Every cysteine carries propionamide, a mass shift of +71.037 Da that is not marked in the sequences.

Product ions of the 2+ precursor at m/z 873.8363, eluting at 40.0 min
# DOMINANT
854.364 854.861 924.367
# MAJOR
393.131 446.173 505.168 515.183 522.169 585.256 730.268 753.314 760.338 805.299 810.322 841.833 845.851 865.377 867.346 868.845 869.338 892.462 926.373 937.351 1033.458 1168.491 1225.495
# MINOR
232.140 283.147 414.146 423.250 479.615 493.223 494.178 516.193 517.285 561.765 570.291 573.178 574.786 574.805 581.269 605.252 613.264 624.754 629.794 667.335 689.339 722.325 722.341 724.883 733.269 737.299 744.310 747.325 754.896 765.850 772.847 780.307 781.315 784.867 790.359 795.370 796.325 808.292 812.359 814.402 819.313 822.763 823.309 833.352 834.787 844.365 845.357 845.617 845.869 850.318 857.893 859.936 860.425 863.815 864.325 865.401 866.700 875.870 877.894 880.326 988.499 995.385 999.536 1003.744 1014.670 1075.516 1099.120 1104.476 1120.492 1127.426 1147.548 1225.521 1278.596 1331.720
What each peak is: 924.367 (y9) | 522.169 (b5) | 867.346 (y8) | 1168.491 (y11) | 810.322 (y7) | 753.314 (y6) | 937.351 (b10) | 805.299 (b8-H2O) | 393.131 (b4) | 823.309 (b8) | 1225.521 (y12) | 232.140 (y2) | 493.223 (y4) | 613.264 (y12^2+) | 850.318 (y8-NH3) | 880.326 (b9)
Top hit: MGGM(+15.99)EGPFGGGMENM(+15.99)GR
Reliability: moderate, 70%
Runners-up: M(+15.99)GGMEGPFGGGMENM(+15.99)GR (very low, 20%); MGGM(+15.99)EGPFGGGM(+15.99)ENMGR (very low, 5%)
These differ only in where the modification sits.
Protein: Heterogeneous nuclear ribonucleoprotein M (HNRNPM, P52272); Taxon: Homo sapiens

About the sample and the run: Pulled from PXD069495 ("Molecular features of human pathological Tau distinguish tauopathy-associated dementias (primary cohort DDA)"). Organism: Homo sapiens. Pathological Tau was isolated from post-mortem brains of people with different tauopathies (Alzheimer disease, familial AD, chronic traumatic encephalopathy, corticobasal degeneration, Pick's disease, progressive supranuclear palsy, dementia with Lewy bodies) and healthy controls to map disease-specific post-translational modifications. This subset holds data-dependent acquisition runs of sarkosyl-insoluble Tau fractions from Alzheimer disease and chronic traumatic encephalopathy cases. Recorded for this sample: material: cerebral cortex; clinical group: chronic traumatic encephalopathy; extract: sarkosyl-insoluble fraction. Cleaved with trypsin. Instrument for these spectra: timsTOF Pro.